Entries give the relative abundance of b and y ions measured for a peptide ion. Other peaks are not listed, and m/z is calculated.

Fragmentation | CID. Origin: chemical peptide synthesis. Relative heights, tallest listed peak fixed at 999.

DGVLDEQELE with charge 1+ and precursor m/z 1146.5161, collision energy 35
500.235	30	b5
518.246	30	y4
629.278	50	b6
647.288	20	y5
757.336	120	b7
762.315	20	y6
875.399	80	y7
886.379	490	b8
974.468	20	y8
999.463	999	b9
1031.489	20	y9

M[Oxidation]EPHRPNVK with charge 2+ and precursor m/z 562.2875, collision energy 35
246.181	34	y2
277.085	46	b2
374.138	11	b3
375.722	34	y6^2
382.679	23	b6^2
424.248	999	y7^2
439.701	80	b7^2
457.277	333	y4
488.770	57	y8^2
489.235	390	b8^2
511.197	126	b4
613.378	103	y5
667.298	344	b5
750.437	80	y6
847.490	413	y7
878.394	34	b7
976.532	23	y8
977.462	149	b8

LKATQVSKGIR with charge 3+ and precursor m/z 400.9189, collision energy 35
175.119	10	y1
242.186	50	b2
280.679	10	y5^2
345.224	40	y3
444.767	80	y8^2
473.319	20	y4
480.285	999	y9^2
542.330	20	b5
544.333	110	y10^2
560.352	40	y5
659.420	20	y6

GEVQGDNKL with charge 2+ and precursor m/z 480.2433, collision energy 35
187.071	260	b2
260.197	60	y2
286.140	330	b3
337.677	40	y6^2
374.240	120	y3
387.211	719	y7^2
414.198	559	b4
451.733	50	y8^2
471.220	999	b5
489.267	50	y4
546.288	759	y5
586.247	80	b6
674.347	509	y6
700.290	70	b7
773.415	270	y7
828.385	350	b8

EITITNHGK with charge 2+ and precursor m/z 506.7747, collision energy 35
243.134	105	b2
341.193	53	y3
344.182	53	b3
385.711	631	y7^2
442.253	105	y8^2
455.236	158	y4
556.284	999	y5
669.368	315	y6
770.416	946	y7

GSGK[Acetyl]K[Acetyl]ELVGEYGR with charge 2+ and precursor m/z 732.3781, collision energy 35
232.140	10	y2
336.172	20	b6^2
372.188	40	b4
395.204	320	y3
524.246	280	y4
535.280	20	b10^2
542.293	200	b5
546.788	250	y9^2
581.268	999	y5
616.812	60	b11^2
631.841	40	y10^2
645.322	40	b12^2
660.351	80	y11^2
671.336	150	b6
680.336	529	y6
703.867	70	y12^2
784.420	190	b7
793.420	420	y7
883.488	260	b8
922.463	749	y8
940.510	20	b9
1069.552	120	b10
1092.568	819	y9
1232.616	30	b11
1289.637	110	b12

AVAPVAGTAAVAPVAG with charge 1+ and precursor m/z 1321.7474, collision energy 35
509.308	20	b6
655.377	10	y8
667.377	100	b8
738.414	260	b9
809.452	310	b10
813.446	20	y10
884.484	20	y11
908.520	639	b11
979.557	999	b12
1076.610	50	b13
1080.605	120	y13
1151.642	50	y14
1175.678	190	b14
1246.715	320	b15